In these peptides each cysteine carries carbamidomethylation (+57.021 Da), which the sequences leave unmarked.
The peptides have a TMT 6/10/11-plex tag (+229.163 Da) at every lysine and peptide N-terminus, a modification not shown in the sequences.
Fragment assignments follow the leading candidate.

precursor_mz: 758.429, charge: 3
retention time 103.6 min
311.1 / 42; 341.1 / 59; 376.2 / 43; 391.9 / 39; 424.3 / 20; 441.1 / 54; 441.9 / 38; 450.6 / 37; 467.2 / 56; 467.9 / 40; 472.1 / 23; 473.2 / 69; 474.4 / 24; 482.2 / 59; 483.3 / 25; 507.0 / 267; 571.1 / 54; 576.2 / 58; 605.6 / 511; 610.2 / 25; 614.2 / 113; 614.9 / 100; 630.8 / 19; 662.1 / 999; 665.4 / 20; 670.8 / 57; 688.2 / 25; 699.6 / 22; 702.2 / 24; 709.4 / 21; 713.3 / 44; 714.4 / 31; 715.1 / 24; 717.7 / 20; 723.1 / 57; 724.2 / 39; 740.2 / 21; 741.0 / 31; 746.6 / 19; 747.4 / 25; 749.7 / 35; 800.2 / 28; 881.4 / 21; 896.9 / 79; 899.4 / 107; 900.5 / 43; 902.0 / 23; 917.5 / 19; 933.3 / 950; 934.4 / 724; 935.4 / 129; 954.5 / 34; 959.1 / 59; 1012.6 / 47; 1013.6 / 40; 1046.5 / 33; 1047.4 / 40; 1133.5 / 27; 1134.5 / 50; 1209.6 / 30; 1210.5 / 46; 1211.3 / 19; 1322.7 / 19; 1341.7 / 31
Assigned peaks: [(662.1, "b11-H2O 2+"), (933.3, "y8"), (934.4, "y8 iso1"), (605.6, "b10-H2O 2+"), (507.0, "b8 2+"), (614.2, "b4 or b10 2+"), (899.4, "b7"), (576.2, "y5"), (670.8, "b11 2+"), (467.2, "y8 2+"), (713.3, "b5"), (900.5, "b7 iso1"), (1046.5, "y9"), (1209.6, "b10-H2O"), (1133.5, "y10")]
Suggested sequence: LAEAVSVIQSIPIFNETGR (secure, 99%)
PTMs: only the fixed ones; Bond coverage: 7 of 18; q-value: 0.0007; Protein: Very-long-chain (3R)-3-hydroxyacyl-CoA dehydratase 3 (HACD3, Q9P035); Neutral mass: 2272.265 Da; Residues the ladder does not order: L1-V5, S6-V7, P12-F14, N15-R19

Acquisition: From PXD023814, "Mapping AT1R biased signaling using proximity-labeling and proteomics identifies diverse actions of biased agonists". The sample derives from Homo sapiens. The study maps proteins near the angiotensin II type 1 receptor (AT1R) after stimulation with six ligands of different bias (full agonist, partial agonist, G protein-biased and beta-arrestin-biased agonists) at 90 s, 10 min and 60 min, using APEX peroxidase proximity labeling in receptor-overexpressing cells. Biotinylated proteins were enriched and quantified by multiplexed TMT proteomics, with four independent experiments per time point. Sample details: material: cells (streptavidin-enriched proximity-labeled proteins); genotype: doxycycline-inducible AT1R-APEX overexpression; extract: biotin-streptavidin enrichment; method: TMT multiplexed labeling, Orbitrap. The protease here was trypsin. Fragmentation | CID. The fragment scans are low resolution (about ±0.5 m/z).